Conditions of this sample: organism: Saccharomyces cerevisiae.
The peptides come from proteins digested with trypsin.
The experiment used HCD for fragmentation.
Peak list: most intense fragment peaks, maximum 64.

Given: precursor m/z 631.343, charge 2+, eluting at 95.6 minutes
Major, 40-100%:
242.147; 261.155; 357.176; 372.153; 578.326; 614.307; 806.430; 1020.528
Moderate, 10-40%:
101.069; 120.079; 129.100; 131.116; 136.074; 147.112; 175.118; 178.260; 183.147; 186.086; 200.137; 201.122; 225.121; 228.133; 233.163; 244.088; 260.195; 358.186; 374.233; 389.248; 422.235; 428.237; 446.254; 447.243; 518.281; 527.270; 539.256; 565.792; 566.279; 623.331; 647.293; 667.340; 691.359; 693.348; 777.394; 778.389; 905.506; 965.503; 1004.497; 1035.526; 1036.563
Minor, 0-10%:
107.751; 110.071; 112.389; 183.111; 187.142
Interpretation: LQDVLDGFINK
Certainty: almost certain
Close rivals: none close
Formula: C57H92N14O18 | Share of listed intensity explained: 49% | Backbone bonds with an ion: 8 of 10 | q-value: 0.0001 | Order not shown by the fragments: L1-Q2, G7-F8
Annotation:
* 101.069 = immonium Q
* 120.079 = immonium F
* 129.100 = y1-H2O
* 147.112 = y1
* 200.137 = int(IN-CO)
* 225.121 = b2-NH3
* 228.133 = int(IN)
* 242.147 = b2
* 261.155 = y2
* 357.176 = b3
* 374.233 = y3
* 565.792 = y10-H2O++
* 566.279 = y10-NH3++
* 578.326 = y5
* 667.340 = b6-NH3
* 693.348 = y6
* 806.430 = y7
* 905.506 = y8
* 1020.528 = y9